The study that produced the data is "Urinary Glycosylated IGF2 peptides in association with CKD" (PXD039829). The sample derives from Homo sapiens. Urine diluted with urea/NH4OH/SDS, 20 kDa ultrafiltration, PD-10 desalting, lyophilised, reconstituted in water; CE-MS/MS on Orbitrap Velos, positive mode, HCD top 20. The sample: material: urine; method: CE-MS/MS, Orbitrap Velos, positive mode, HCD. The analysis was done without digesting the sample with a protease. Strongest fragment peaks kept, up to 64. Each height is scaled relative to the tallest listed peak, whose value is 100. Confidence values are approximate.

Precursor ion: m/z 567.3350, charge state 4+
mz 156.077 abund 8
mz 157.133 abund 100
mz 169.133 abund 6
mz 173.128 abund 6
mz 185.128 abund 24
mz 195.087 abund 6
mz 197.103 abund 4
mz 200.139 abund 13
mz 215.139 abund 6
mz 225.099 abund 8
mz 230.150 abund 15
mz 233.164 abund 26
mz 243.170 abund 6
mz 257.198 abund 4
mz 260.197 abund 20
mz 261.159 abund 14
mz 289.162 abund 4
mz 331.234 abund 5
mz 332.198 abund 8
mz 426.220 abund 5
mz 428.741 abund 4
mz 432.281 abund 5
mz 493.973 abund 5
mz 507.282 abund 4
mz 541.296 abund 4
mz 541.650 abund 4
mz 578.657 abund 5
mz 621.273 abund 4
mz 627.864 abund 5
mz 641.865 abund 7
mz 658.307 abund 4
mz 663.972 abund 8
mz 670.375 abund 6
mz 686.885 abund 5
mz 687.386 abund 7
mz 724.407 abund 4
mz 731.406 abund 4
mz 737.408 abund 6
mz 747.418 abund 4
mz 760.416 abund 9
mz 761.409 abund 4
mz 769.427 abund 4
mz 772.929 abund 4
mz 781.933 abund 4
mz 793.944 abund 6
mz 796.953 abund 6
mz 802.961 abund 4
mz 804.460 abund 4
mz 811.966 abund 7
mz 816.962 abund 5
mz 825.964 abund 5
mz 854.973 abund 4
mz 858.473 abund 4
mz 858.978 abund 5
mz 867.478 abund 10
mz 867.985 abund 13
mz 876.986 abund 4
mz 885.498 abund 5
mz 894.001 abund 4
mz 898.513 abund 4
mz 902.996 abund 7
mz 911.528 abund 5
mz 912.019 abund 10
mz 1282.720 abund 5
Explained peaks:
| m/z | ion |
|---|---|
| 260.20 | y(2) +KL |
| 331.23 | y(3) +A |
| 432.28 | y(4) +T |
| 796.95 | y(14)^2 |
| 911.53 | y(16)^2 +TK |
| 185.13 | b(2) +AI |
| 332.20 | b(3) +F |
| 243.17 | y(2)-17 |
| 157.13 | a(2) |
Leading candidate: AIFLTKKFSRHHGPTITAKL
Estimated probability: 90%
PTMs: none
Chemical formula: C106H172N30O25
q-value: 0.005
From protein: Protein AMBP (AMBP, P02760)
Protein positions: 131-150
Organism: Homo sapiens
Neutral mass: 2265.311 Da
Order not fixed by the main ion series: A1-I2, T5-K6, K7-I16, K19-L20